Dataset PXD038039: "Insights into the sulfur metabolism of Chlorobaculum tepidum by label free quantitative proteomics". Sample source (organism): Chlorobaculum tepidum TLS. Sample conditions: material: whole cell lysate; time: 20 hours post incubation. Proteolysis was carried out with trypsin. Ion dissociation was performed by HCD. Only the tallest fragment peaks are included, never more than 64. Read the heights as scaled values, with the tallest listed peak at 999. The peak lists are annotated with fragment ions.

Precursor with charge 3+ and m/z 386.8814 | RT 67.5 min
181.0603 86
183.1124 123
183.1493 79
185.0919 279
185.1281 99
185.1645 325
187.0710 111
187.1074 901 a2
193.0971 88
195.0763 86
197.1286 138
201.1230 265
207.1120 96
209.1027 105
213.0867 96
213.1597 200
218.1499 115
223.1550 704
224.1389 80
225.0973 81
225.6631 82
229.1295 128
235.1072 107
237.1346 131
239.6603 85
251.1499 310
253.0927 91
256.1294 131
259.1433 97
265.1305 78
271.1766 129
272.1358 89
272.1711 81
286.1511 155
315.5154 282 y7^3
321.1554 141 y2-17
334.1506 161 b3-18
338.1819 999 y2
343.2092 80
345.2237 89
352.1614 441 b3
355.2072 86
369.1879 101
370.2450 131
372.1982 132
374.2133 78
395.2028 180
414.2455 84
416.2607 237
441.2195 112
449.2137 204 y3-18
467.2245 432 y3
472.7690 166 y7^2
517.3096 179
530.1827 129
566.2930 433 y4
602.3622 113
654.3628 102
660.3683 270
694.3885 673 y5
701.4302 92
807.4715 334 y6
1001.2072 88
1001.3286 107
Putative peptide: DVHIKVEYR, probability 99%
Calculated monoisotopic mass: 1157.6193 Da | Error: +2.6 ppm | Explained intensity: 42% | Bond coverage: 6 of 8 | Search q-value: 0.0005 | Source protein: ATPase AAA-type core domain-containing protein (CT0993, Q8KDQ2) | Species: Chlorobaculum tepidum | Measured neutral mass: 1157.622 Da | Order taken from the database: D1-V2, Y8-R9